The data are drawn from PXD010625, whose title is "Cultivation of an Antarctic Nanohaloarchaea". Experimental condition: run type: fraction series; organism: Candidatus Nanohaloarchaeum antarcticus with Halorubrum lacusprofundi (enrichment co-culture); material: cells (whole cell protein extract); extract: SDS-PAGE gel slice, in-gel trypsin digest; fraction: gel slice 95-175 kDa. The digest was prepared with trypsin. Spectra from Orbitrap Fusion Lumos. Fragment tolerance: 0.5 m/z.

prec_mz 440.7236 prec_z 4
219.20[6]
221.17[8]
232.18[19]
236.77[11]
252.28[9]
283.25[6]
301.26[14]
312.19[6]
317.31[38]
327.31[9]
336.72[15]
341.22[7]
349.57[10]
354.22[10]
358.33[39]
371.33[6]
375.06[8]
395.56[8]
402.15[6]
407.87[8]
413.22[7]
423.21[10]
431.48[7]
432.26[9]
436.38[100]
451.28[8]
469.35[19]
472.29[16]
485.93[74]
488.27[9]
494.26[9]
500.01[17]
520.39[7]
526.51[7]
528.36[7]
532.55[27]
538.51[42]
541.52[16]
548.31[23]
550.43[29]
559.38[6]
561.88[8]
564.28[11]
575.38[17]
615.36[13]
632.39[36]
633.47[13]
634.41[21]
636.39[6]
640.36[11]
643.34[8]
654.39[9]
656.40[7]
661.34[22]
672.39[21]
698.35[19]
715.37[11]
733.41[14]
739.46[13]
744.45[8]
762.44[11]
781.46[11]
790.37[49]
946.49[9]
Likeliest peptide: FDREIEVGVPDRDGR
Estimated confidence: 99%
PTMs: none
Theoretical neutral mass: 1758.8649 Da
Mass error: +0.2 ppm
Intensity explained: 36%
Cleavages seen: 8 of 14
Assignments:
y2 232.18
y4²⁺ 252.28
y6²⁺ 358.33
b3-NH3 402.15
y7²⁺ 407.87
y9²⁺ 485.93
y14³⁺ 538.51
b4 548.31
y10²⁺ 550.43
b5-H2O 643.34
b5 661.34
y6-NH3 or b12-H2O²⁺ 698.35
y6 715.37
a6 762.44
b6 790.37
b8 946.49